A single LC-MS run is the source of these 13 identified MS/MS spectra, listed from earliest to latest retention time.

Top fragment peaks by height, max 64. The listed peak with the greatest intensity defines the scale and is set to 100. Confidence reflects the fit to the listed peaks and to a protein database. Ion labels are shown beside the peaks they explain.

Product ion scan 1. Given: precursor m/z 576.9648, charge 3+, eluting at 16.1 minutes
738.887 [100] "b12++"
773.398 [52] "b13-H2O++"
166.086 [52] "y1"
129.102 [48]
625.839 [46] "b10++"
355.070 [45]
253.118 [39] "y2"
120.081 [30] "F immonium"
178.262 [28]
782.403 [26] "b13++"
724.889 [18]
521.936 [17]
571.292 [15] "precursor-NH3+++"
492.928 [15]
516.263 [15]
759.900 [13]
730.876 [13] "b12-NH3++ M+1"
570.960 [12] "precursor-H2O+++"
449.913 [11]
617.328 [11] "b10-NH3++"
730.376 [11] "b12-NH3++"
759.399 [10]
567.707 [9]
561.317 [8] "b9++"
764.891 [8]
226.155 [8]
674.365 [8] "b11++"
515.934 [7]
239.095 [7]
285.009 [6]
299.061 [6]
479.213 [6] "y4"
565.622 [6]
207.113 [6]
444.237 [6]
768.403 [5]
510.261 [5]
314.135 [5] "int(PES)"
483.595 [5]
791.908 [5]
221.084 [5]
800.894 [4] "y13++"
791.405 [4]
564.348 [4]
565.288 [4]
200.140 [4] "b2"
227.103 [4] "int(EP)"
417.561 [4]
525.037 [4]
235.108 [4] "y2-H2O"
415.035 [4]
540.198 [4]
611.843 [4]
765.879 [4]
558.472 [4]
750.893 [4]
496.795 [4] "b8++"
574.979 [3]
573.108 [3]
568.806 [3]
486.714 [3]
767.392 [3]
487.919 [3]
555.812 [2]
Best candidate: KASRKRQHEEPESF
Match confidence: almost certain, 99%
Alternatives: none
Calculated monoisotopic mass: 1727.8703 Da | Error: +1.3 ppm | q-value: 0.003

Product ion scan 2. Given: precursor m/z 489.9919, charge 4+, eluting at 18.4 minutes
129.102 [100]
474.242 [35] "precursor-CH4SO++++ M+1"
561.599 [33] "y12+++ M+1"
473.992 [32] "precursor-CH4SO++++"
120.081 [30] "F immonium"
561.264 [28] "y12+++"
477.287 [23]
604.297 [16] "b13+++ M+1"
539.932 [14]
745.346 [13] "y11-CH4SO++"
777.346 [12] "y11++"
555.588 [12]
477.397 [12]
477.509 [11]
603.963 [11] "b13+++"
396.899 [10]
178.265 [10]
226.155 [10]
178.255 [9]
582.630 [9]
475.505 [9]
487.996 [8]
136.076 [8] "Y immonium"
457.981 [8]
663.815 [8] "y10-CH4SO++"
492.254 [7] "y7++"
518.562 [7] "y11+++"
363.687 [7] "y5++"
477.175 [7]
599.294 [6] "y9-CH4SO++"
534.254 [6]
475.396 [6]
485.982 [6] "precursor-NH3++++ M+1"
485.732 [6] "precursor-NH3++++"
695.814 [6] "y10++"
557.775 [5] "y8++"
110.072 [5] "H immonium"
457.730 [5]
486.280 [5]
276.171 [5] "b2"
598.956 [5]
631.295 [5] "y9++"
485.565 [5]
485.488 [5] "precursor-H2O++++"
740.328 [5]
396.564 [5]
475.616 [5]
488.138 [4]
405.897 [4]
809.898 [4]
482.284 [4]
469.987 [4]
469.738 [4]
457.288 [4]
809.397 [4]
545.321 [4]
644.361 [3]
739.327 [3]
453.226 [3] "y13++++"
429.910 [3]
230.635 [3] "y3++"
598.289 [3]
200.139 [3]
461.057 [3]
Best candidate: FKKYEM[+15.9949]MKEHERRE
Match confidence: highly likely, 85%
Alternatives: FKKYEMM[+15.9949]KEHERRE [less likely, 15%]
The site of the modification is ambiguous.
Calculated monoisotopic mass: 1955.9346 Da | Error: +2.0 ppm | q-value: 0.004 | Protein: Nucleobindin-2 (NUCB2, P80303)

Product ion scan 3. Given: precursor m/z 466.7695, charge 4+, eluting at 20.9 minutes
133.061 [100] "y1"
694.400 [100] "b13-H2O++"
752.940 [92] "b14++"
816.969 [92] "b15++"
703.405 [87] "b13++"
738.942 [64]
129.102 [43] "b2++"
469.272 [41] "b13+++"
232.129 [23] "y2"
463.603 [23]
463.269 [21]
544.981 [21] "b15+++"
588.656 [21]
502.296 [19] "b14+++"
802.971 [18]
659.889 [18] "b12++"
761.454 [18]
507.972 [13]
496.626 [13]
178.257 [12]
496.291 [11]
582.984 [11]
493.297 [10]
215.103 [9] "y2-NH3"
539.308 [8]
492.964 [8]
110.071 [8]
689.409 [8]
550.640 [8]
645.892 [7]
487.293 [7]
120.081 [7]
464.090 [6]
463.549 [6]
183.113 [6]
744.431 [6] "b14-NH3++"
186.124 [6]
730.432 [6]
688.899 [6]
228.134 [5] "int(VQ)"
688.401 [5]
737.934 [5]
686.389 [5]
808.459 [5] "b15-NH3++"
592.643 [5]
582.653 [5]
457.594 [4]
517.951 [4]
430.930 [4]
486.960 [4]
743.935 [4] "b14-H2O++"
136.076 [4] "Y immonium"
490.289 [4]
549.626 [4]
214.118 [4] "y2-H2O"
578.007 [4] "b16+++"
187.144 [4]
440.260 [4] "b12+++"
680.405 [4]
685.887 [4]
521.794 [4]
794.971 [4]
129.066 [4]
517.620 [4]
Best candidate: KKKRGSYRGGSISVQVN
Match confidence: highly likely, 90%
Alternatives: none
Calculated monoisotopic mass: 1863.0439 Da | Error: +2.7 ppm | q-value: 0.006 | Protein: Nucleolar and coiled-body phosphoprotein 1 (NOLC1, Q14978)

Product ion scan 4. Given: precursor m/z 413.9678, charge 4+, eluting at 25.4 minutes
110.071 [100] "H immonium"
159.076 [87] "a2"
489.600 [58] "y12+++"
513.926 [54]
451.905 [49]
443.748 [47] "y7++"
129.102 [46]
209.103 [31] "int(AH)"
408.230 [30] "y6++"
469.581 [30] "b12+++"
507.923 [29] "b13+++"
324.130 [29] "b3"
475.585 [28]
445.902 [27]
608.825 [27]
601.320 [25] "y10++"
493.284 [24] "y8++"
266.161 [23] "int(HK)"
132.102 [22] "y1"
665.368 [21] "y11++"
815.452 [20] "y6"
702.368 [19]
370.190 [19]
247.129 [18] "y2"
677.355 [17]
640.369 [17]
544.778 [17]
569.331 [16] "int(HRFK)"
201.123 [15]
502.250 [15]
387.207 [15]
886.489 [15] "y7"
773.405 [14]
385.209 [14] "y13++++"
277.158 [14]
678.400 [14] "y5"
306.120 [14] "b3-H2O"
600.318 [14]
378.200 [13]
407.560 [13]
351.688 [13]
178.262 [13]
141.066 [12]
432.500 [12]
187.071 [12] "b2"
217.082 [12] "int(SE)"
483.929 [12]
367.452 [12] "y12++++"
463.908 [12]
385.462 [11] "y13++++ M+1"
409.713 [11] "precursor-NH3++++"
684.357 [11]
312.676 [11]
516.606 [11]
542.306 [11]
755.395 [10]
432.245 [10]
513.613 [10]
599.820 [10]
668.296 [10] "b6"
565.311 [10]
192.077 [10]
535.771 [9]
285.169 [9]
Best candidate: DAHKSEVAHRFKDL
Match confidence: almost certain, 99%
Alternatives: none
Calculated monoisotopic mass: 1651.8431 Da | Error: -0.6 ppm | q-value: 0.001 | Protein: Albumin (ALB, P02768)

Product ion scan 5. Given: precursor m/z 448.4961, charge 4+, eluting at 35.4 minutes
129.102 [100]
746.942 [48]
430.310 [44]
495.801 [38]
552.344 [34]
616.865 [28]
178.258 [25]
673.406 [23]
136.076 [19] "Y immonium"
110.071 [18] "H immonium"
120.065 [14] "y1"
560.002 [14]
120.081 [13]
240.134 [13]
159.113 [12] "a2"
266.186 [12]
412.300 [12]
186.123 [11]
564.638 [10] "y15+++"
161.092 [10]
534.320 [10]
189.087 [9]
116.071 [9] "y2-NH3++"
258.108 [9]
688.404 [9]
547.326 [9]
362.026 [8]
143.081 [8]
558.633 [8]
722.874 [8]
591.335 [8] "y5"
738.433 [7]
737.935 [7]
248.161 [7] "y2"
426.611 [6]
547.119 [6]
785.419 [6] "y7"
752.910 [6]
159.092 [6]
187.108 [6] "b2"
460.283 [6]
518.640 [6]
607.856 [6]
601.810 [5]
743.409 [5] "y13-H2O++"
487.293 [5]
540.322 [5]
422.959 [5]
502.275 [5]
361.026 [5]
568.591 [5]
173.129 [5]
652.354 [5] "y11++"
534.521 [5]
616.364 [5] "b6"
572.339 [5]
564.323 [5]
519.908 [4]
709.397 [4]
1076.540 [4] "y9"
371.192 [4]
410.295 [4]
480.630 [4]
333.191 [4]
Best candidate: VSTSLKVYQGHTLEKT
Match confidence: almost certain, 99%
Alternatives: none
Calculated monoisotopic mass: 1789.9574 Da | Error: -1.2 ppm | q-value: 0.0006 | Protein: Alpha-1,3-mannosyl-glycoprotein 4-beta-N-acetylglucosaminyltransferase A (MGAT4A, Q9UM21)

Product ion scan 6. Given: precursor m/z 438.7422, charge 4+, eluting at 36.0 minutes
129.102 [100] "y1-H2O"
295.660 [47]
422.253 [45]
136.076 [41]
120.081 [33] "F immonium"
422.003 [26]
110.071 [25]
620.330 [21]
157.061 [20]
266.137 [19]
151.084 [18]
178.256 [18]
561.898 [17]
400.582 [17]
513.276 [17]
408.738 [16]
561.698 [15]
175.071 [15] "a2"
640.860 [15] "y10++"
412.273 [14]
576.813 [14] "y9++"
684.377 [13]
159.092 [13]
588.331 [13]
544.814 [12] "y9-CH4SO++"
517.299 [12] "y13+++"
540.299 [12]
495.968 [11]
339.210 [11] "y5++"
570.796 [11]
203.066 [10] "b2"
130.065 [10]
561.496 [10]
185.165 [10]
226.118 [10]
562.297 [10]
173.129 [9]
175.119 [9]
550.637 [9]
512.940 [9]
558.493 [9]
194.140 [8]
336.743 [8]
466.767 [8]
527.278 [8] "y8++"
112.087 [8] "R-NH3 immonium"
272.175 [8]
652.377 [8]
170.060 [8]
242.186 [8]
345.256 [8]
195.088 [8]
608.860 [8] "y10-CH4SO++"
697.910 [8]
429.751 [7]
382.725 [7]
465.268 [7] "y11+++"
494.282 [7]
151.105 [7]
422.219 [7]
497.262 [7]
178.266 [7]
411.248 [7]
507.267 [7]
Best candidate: SDGVIKVFNDM[+15.9949]KVRK
Match confidence: highly likely, 90%
Alternatives: none
Calculated monoisotopic mass: 1750.9400 Da | Error: -0.2 ppm | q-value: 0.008 | Protein: Cofilin-1 (CFL1, P23528)

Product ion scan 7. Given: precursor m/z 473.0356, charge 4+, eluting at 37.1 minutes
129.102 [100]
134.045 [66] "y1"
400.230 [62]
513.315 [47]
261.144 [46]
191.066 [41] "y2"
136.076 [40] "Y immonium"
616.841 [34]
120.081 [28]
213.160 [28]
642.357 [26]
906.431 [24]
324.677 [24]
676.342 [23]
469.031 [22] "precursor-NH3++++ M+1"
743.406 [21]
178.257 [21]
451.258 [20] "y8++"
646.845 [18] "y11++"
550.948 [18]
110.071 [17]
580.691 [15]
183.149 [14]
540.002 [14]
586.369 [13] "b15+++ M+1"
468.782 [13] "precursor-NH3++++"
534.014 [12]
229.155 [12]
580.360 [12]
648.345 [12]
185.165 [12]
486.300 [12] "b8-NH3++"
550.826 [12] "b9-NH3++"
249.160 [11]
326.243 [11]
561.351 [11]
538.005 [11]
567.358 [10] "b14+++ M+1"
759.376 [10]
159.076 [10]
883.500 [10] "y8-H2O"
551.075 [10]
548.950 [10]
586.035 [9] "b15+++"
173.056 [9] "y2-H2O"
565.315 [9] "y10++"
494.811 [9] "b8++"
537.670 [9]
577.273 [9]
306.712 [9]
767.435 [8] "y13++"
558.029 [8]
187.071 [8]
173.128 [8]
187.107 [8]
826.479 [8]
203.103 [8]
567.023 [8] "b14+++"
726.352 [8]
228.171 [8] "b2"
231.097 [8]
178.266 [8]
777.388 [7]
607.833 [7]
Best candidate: KVKKIYLDEKRLLAGD
Match confidence: highly likely, 90%
Alternatives: none
Calculated monoisotopic mass: 1888.1146 Da | Error: -0.7 ppm | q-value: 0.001 | Protein: SPARC-like protein 1 (SPARCL1, Q14515)

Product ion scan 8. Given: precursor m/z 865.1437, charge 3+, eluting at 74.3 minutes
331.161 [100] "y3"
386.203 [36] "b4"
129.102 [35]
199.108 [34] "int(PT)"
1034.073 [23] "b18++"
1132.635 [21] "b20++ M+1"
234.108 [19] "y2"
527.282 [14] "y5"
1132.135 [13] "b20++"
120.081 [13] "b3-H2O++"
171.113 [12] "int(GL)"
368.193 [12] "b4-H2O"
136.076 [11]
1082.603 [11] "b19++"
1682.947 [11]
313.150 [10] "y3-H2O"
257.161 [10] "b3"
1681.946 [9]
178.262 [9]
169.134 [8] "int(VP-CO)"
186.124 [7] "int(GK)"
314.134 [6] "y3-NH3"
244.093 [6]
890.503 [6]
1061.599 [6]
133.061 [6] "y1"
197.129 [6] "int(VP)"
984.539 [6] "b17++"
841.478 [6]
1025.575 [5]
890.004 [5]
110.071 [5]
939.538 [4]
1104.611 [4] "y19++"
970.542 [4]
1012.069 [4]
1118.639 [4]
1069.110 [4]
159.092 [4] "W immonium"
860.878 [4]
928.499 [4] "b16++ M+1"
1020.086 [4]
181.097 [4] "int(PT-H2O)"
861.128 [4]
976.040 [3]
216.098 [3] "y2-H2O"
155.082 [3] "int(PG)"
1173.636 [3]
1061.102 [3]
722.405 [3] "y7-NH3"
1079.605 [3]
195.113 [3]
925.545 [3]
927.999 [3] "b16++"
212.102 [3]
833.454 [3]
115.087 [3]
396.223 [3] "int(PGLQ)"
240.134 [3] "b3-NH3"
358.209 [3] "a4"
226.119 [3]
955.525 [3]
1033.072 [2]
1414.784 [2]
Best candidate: AGKEPGLQIWRVEKFDLVPVPTN
Match confidence: highly likely, 90%
Alternatives: none
Calculated monoisotopic mass: 2592.4064 Da | Error: +1.1 ppm | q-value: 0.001 | Protein: Gelsolin (GSN, P06396)

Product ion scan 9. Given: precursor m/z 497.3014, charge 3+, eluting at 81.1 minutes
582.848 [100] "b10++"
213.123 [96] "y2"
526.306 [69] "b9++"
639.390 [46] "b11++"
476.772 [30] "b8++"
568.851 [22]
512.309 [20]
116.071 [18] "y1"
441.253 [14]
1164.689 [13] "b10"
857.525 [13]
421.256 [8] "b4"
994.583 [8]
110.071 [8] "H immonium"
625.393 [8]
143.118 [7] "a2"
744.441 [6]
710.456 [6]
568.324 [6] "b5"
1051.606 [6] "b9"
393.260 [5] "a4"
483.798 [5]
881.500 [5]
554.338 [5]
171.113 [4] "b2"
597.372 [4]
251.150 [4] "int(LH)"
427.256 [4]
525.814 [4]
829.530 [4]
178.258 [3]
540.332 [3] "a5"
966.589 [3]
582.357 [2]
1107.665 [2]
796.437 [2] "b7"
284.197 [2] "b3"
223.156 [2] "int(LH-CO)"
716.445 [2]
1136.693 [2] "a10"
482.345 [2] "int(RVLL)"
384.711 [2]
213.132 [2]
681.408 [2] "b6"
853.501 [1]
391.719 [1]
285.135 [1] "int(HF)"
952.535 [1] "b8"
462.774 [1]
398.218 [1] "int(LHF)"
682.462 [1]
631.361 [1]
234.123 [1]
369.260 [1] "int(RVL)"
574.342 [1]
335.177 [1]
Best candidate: GILHFIDRVLLPP
Match confidence: almost certain, 99%
Alternatives: none
Calculated monoisotopic mass: 1488.8817 Da | Error: +0.5 ppm | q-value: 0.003 | Protein: Stabilin-1 (STAB1, Q9NY15)

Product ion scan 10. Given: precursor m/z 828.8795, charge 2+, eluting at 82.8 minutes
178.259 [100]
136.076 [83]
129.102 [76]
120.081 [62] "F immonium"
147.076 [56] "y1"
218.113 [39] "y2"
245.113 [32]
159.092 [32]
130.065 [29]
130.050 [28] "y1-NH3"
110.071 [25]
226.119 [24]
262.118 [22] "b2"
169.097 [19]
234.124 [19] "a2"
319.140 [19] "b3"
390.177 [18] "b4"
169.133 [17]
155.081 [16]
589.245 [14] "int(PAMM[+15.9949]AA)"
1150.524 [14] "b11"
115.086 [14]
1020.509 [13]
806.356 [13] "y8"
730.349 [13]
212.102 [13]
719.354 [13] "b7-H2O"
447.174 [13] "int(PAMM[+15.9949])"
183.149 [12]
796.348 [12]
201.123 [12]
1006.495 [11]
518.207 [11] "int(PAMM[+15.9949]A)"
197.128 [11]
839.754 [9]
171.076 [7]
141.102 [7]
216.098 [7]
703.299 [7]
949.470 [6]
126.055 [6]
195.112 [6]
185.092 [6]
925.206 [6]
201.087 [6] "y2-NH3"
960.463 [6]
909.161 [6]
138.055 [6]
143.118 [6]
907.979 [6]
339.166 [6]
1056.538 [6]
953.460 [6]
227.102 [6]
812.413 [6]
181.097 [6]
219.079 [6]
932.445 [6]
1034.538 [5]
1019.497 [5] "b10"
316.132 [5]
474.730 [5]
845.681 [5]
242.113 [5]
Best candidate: NFGAFSINPAMM[+15.9949]AAAQ
Match confidence: highly likely, 85%
Alternatives: NFGAFSINPAM[+15.9949]MAAAQ [less likely, 10%]
The site of the modification is ambiguous.
Calculated monoisotopic mass: 1655.7436 Da | Error: +0.5 ppm | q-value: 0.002 | Protein: TAR DNA-binding protein 43 (TARDBP, Q13148)

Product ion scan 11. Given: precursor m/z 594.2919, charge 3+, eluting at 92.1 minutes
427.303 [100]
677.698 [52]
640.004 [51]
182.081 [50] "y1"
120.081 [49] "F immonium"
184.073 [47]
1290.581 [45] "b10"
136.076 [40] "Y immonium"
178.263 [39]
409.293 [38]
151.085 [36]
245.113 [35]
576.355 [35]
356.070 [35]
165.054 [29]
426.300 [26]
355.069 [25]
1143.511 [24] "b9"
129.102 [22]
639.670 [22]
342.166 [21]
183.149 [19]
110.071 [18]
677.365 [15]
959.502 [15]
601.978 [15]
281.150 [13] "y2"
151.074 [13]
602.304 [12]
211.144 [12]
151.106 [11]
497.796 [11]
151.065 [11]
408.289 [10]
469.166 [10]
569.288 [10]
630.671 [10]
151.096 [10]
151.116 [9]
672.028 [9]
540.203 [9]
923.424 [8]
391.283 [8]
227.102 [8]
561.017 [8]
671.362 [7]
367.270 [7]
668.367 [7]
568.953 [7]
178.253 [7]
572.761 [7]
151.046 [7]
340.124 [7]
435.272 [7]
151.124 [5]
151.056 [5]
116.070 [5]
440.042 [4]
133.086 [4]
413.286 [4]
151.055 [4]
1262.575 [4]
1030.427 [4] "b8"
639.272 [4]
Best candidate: MDSEFRYTLFPIVY
Match confidence: highly likely, 90%
Alternatives: none
Calculated monoisotopic mass: 1779.8542 Da | Error: -0.2 ppm | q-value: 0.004 | Protein: Platelet-activating factor receptor (PTAFR, P25105)

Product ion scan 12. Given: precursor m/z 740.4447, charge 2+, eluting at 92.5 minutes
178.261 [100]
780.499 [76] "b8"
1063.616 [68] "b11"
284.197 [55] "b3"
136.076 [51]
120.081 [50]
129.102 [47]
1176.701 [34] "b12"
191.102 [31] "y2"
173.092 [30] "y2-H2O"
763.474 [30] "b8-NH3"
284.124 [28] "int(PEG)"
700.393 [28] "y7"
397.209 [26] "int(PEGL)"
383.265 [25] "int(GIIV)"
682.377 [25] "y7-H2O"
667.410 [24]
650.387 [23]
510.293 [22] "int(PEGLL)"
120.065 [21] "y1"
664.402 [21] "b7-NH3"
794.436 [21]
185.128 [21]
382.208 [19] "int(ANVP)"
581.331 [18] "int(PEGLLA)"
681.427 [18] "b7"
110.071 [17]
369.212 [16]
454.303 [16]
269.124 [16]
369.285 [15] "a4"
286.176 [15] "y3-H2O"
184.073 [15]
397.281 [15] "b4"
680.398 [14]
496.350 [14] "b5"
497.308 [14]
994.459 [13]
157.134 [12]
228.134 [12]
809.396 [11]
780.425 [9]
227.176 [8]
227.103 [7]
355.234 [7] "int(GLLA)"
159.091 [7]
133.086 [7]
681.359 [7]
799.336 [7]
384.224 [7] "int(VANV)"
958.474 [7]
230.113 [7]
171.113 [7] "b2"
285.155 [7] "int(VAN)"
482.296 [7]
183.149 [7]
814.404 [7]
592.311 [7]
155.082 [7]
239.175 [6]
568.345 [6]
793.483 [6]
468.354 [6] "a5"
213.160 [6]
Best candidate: IGIIVANVPEGLLAT
Match confidence: almost certain, 99%
Alternatives: none
Calculated monoisotopic mass: 1478.8708 Da | Error: +2.7 ppm | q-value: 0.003

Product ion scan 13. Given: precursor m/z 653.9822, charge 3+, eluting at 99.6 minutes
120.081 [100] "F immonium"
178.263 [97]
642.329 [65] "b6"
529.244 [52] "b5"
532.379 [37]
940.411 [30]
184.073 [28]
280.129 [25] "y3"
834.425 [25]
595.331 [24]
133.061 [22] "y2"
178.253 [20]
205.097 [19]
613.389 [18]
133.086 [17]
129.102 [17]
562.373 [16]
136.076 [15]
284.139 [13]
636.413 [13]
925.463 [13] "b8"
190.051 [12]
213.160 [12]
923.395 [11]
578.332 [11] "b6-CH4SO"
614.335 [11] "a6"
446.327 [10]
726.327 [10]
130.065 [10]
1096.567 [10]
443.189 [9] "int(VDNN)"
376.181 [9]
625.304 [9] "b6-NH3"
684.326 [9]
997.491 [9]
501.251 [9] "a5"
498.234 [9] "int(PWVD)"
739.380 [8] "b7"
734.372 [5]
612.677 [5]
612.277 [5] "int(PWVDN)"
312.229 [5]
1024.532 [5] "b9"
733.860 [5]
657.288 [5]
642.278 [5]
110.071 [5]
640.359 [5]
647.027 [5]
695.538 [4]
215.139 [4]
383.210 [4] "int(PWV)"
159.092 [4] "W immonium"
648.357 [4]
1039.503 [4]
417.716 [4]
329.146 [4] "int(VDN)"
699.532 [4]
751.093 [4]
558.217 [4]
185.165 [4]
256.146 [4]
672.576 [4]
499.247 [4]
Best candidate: M[+15.9949]PGNIIPWVDNNVDVFGG
Match confidence: highly likely, 85%
Alternatives: MP[+15.9949]GNIIPWVDNNVDVFGG [less likely, 5%]
The site of the modification is ambiguous.
Calculated monoisotopic mass: 1958.9196 Da | Error: +2.6 ppm | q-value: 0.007 | Protein: Neuronal pentraxin-2 (NPTX2, P47972)

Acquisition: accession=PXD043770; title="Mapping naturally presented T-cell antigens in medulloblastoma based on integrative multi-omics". The sample is from Homo sapiens. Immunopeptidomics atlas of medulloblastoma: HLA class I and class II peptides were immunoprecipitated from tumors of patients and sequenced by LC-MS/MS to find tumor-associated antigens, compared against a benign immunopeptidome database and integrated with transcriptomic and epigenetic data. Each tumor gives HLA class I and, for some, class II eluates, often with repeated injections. Sample details: material: brain tumor tissue; clinical group: medulloblastoma; extract: HLA class II immunoprecipitation (Tü39 and L243). Peptides analyzed as is, no protease digest. Fragmentation by HCD; spectra measured on Orbitrap Fusion Lumos.